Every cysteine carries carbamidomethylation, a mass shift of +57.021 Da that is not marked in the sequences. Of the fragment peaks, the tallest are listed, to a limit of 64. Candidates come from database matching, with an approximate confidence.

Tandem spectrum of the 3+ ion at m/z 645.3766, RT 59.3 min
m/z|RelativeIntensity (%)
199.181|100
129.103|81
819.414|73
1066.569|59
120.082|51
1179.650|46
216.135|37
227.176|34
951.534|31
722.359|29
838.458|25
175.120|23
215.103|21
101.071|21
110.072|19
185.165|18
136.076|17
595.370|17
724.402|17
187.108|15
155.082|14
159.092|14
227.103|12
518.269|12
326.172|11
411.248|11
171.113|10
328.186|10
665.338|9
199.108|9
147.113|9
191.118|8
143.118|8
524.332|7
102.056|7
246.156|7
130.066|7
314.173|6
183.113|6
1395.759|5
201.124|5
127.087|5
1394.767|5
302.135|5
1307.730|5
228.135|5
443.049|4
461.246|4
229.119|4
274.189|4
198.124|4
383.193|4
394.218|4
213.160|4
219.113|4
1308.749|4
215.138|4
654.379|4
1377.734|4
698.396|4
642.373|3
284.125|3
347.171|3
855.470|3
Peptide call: IIVDVSKLDLNEALHVR
Certainty: 99%
PTMs: none
Chemical formula: C86H148N24O26
Theoretical neutral mass: 1933.0997 Da
Mass error: +4.3 ppm
Explained intensity: 53%
Backbone bonds with an ion: 12 of 16
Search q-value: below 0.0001
From protein: Large ribosomal subunit protein bL25 (rplY, A0A0B7GS07)
Neutral mass: 1933.108 Da
Fragment ions: 175.12 (y1) | 274.19 (y2) | 411.25 (y3) | 524.33 (y4) | 595.37 (y5) | 838.46 (y7) | 951.53 (y8) | 1066.57 (y9) | 1179.65 (y10) | 654.38 (y11^2) | 1394.77 (y12) | 227.18 (b2) | 394.22 (y3-17) | 199.18 (a2) | 185.17 (int(IV-28)) | 187.11 (int(VS)) | 198.12 (int(SK-18)) | 201.12 (int(LD-28)) | 213.16 (int(IV)) | 215.10 (int(VD)) | 216.14 (int(SK)) | 228.14 (int(LN)) | 229.12 (int(LD)) | 284.13 (int(DVS-18)) | 302.14 (int(DVS)) | 314.17 (int(VDV)) | 328.19 (int(IVD)) | 102.06 (imm E) | 110.07 (imm H) | 1395.76 (y12 13C)
Likely interfering peptide: FAQPEVGLGITPGFGGTQR, 3+, precursor 644.67. Ions: 219.11 (b2) | 347.17 (b3) | 461.25 (y4) | 518.27 (y5) | 665.34 (y6) | 722.36 (y7) | 819.41 (y8)

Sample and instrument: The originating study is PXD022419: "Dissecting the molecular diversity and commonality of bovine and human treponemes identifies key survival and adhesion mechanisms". The sample: material: cell pellet. Digestion of the proteins employed trypsin. Data were collected on Q Exactive.